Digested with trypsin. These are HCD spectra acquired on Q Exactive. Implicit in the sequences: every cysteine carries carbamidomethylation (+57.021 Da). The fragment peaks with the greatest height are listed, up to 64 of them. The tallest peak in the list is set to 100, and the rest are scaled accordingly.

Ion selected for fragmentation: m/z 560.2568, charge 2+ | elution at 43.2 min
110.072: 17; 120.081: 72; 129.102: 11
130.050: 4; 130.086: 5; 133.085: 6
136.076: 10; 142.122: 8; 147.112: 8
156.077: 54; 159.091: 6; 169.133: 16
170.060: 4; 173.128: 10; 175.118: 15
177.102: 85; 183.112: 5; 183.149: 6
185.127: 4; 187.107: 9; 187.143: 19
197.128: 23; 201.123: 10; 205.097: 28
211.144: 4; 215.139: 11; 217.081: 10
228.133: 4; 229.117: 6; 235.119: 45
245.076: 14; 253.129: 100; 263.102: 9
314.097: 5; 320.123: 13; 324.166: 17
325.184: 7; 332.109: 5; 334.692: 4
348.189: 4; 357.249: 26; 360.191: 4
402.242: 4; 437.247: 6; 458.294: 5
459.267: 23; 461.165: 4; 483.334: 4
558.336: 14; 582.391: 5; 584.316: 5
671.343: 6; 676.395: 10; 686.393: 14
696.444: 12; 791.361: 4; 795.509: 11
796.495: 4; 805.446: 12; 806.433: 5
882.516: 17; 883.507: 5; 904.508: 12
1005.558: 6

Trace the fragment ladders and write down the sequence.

Precursor (2+) at m/z 560.2568: neutral mass 1118.499 Da.

y ladder (C-terminus first), start = water + proton (19.018):
y1 156.077: +137.059 = H
y2 253.129: +97.052 = P
y3 324.166: +71.037 = A
y4 437.247: +113.081 = L/I
y5 584.316: +147.069 = F
y6 671.343: +87.027 = S
MH+ exceeds the last y ion by 448.16, corresponding to an unread stretch

b series, read from the N-terminus, starting from a proton (1.007):
b2 205.097: +204.090 = a gap that could be F + G
b3 320.123: +115.026 = D

Given the precursor mass, the b ion at 320.123 and the y ion at 671.343 break bonds that are 129.05 apart: E

What the steps support is [204.090]DESFLAPH; they leave the rest open. Any L could be I.

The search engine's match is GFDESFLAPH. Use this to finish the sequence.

GF accounts for the 204.090 gap (calc. 204.090).
Calculated mass 1118.503 Da; observed 1118.499 Da.

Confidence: high
Annotated peaks: 156.077 -> y1; 253.129 -> y2; 324.166 -> y3; 437.247 -> y4; 584.316 -> y5; 671.343 -> y6; 205.097 -> b2; 320.123 -> b3; 235.119 -> y2-H2O; 177.102 -> a2; 185.127 -> internal-LA; 217.081 -> internal-ES; 245.076 -> internal-DE; 263.102 -> internal-FD; 314.097 -> internal-DES-H2O; 332.109 -> internal-DES; 348.189 -> internal-SFL; 110.072 -> Imm-H; 120.081 -> Imm-F